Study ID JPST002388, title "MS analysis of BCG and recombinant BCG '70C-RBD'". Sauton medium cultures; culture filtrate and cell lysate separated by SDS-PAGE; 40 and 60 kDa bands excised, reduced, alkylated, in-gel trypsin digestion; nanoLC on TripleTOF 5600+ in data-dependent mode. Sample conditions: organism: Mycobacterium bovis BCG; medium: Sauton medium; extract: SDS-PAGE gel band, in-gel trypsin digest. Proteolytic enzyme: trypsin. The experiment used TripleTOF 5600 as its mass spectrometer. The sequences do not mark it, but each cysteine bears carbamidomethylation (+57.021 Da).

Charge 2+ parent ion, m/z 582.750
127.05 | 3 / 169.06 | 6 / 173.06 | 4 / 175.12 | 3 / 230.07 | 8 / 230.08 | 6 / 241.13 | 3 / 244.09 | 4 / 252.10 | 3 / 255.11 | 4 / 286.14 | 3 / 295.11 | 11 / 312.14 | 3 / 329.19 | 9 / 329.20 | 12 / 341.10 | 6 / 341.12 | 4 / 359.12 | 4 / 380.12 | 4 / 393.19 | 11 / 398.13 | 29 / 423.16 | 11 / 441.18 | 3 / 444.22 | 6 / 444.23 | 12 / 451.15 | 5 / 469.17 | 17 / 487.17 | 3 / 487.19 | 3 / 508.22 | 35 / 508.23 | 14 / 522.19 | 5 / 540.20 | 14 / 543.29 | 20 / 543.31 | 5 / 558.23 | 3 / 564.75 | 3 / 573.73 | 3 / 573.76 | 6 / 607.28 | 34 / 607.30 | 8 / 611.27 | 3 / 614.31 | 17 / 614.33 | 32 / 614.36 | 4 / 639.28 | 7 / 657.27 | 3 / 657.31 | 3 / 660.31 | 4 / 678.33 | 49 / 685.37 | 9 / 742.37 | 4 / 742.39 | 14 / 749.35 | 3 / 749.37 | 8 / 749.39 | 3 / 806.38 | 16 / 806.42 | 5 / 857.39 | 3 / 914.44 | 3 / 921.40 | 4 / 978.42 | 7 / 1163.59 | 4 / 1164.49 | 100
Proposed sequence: EGGDGAAVDAM(ox)R
How sure: 99%
Could also be: none
Elemental formula: C44H73N15O20S | Explained intensity: 63% | Bond coverage: 9 of 11 | Observed mass: 1163.485 Da | Residues the ladder does not order: E1-G2, A10-M11
Identified fragments:
169.06,b2-18
175.12,y1
244.09,b3
286.14,int(AVD)
341.10,b4-18
359.12,b4
393.19,y3
398.13,b5-18
444.22,y4-64
469.17,b6-18
487.17,b6
508.22,y4
540.20,b7-18
543.29,y5-64
558.23,b7
573.76,parent-18(2+)
607.28,y5
639.28,b8-18
660.31,y6-18
678.33,y6
685.37,y7-64
749.37,y7
806.38,y8
921.40,y9
978.42,y10
1164.49,parent